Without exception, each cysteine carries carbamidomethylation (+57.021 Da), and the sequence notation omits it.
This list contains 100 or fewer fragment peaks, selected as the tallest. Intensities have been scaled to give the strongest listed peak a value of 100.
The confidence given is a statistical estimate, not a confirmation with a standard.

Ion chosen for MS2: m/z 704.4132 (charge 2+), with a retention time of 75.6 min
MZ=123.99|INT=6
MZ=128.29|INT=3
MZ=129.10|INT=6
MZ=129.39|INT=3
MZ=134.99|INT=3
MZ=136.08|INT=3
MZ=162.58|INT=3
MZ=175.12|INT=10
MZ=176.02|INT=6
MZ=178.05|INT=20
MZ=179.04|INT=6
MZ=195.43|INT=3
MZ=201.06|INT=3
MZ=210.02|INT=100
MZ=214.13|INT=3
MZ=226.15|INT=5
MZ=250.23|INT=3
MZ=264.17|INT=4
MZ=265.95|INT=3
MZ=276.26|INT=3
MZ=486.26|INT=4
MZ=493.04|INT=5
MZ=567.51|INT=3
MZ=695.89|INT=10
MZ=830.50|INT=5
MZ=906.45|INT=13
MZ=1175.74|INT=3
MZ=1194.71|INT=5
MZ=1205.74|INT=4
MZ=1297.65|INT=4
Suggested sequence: GRGIGHAAVTSILR
Posterior probability: 60%
Precursor neutral mass: 1406.812 Da
Peaks accounted for: 175.12 (y(1)), 214.13 (b(2)), 695.89 (p-NH3 2+), 830.50 (y(8)), 1194.71 (y(12))

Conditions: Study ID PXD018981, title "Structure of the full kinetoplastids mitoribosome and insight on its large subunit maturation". The study's record names Leishmania tarentolae and Trypanosoma cruzi cruzi. Enzyme: trypsin. The mass spectrometer used for acquisition was Q Exactive.